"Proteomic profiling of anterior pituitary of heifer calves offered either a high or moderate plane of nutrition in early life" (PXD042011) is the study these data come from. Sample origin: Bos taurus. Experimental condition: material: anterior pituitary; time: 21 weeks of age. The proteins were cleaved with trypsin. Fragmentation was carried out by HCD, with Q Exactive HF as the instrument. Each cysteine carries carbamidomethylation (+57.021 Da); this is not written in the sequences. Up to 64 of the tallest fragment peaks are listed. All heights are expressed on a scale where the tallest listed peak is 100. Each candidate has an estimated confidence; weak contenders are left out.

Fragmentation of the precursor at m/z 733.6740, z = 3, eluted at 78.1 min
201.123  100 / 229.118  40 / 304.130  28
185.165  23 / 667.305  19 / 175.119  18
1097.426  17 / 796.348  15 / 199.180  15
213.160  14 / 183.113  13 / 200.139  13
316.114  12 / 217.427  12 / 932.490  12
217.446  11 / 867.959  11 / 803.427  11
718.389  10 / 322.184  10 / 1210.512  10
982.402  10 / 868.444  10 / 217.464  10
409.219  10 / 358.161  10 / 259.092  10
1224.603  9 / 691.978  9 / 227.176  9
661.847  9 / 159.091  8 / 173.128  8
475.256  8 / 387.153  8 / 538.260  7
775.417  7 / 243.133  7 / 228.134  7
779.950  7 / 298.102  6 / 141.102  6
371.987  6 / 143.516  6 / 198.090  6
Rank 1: VIDFVENTALDDAEEESFR (99%)
PTMs: none
Bond coverage: 11 of 18
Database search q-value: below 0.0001
Ions assigned:
175.119  y1
185.165  a2
213.160  b2
298.102  internal DAE-H2O
316.114  internal DAE
322.184  y2
409.219  y3
475.256  b4
538.260  y4
667.305  y5
796.348  y6
982.402  y8
1097.426  y9
1210.512  y10